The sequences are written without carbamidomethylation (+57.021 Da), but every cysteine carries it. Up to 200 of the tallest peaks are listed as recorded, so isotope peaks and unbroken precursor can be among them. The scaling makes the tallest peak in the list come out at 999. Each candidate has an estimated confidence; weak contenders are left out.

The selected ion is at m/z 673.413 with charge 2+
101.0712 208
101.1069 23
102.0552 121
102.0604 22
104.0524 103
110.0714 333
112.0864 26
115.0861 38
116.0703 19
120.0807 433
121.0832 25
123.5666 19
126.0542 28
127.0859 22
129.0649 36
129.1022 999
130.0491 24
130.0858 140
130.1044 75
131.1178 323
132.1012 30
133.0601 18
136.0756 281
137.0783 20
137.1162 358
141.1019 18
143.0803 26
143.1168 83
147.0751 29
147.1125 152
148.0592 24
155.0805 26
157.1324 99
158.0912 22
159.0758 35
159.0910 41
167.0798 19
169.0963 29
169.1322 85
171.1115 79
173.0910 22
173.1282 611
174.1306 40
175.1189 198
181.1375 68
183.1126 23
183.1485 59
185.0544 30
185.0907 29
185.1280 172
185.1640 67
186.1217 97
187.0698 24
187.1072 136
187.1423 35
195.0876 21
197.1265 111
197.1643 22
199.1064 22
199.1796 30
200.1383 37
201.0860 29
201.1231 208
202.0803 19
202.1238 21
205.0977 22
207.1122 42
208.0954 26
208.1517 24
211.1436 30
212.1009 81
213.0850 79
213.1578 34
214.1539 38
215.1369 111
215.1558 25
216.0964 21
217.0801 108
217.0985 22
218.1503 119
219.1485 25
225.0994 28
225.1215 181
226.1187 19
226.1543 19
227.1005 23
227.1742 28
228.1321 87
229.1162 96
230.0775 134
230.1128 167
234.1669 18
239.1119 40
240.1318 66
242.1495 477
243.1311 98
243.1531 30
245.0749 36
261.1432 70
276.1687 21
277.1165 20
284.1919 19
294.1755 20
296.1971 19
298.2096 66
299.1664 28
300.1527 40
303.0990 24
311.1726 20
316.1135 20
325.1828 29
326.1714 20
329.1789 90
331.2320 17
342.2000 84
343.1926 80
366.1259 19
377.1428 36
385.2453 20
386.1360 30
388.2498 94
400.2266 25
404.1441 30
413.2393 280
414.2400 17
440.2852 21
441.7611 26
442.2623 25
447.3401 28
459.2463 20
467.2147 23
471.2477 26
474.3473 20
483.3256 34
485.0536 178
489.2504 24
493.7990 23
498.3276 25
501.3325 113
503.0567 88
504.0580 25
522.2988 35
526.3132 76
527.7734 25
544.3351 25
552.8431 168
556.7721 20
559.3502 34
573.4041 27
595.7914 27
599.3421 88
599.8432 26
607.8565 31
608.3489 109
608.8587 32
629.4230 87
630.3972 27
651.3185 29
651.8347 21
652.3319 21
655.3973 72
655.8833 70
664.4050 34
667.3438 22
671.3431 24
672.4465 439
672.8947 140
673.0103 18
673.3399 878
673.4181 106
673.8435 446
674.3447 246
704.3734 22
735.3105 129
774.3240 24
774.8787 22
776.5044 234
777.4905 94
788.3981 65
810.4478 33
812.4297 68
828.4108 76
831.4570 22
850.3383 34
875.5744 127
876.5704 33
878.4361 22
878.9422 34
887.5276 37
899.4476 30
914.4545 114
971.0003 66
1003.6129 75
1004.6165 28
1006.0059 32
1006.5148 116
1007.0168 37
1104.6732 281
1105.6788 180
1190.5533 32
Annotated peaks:
ion	m/z
immonium Q	101.0712
immonium K	101.1069
immonium F	120.0807
immonium F isotope	121.0832
y1-H2O	129.1022
y1-NH3	130.0858
y1-H2O isotope	130.1044
y1	147.1125
y2-H2O	200.1383
y2-NH3	201.1231
a2	214.1539
y2	218.1503
b2-NH3	225.1215
b2	242.1495
b2 isotope	243.1531
internal TQV-H2O	311.1726
b3-H2O	325.1828
b3-NH3	326.1714
internal TQV	329.1789
y3	331.2320
b3	343.1926
y4	388.2498
b4	471.2477
y9-NH3^2	493.7990
y5	501.3325
y10-NH3^2	544.3351
y10^2	552.8431
y11-H2O^2	607.8565
y11-NH3^2	608.3489
y6	629.4230
p-H2O^2	664.4050
y7	776.5044
y8	875.5744
y8 isotope	876.5704
y9	1003.6129
y9 isotope	1004.6165
y10	1104.6732
y10 isotope	1105.6788
Rank 1: LQTQVFKLGLAK
Match probability: 99%
Modifications: none; Theoretical neutral mass: 1344.8129 Da; Share of listed intensity explained: 31%; Bonds covered: 10 of 11; Protein: Small ribosomal subunit protein uS4 (RPS9, P46781); Neutral mass: 1344.811 Da; Residues whose order the peaks leave open: L1-Q2

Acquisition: Sample: Homo sapiens. Experimental condition: material: cell lysate; method: SILAC, Q Exactive; silac pair: MCF-10A vs MCF-7. Protein digestion was performed with trypsin. For these spectra the fragmentation method was HCD.